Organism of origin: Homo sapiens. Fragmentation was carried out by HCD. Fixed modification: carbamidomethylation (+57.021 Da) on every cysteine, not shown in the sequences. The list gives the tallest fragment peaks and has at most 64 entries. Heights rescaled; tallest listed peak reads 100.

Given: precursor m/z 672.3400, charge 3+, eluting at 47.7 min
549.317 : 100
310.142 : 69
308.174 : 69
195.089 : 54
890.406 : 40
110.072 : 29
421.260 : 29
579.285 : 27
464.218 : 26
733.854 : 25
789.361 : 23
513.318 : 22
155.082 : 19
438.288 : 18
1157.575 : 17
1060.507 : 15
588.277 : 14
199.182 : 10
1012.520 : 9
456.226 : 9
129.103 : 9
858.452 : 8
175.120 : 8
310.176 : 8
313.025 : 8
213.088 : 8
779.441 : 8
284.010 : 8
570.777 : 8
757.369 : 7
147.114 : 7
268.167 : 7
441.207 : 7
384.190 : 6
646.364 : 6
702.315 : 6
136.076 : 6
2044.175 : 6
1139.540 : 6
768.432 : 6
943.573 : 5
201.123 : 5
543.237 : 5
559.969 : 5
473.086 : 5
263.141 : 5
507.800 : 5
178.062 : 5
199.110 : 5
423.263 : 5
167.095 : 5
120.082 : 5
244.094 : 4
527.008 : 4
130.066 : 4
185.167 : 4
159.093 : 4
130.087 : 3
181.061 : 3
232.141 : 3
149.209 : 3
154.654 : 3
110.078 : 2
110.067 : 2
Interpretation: GHLLQPPDPGLTSNFGHLD [99%]
Elemental formula: C90H135N25O28 | Precursor mass error: +3.6 ppm | Intensity explained: 73% | Cleavages seen: 14 of 18 | Protein: Transcription factor ETV7 (ETV7, Q9Y603) | Taxon: Homo sapiens | Neutral mass: 2013.998 Da
Assignments: 110.072 immonium H; 120.082 immonium F; 155.082 int(PG); 167.095 a2; 195.089 b2; 213.088 int(PD); 268.167 int(PGL); 308.174 b3; 310.142 int(PPD); 384.190 y3; 421.260 b4; 441.207 y4; 464.218 int(PPDPG); 549.317 b5; 570.777 y11-NH3^2+; 579.285 y11^2+; 588.277 y5; 646.364 b6; 702.315 y6; 733.854 y14^2+; 789.361 y7; 858.452 b8; 890.406 y8; 1012.520 b10; 1060.507 y10; 1139.540 y11-H2O; 1157.575 y11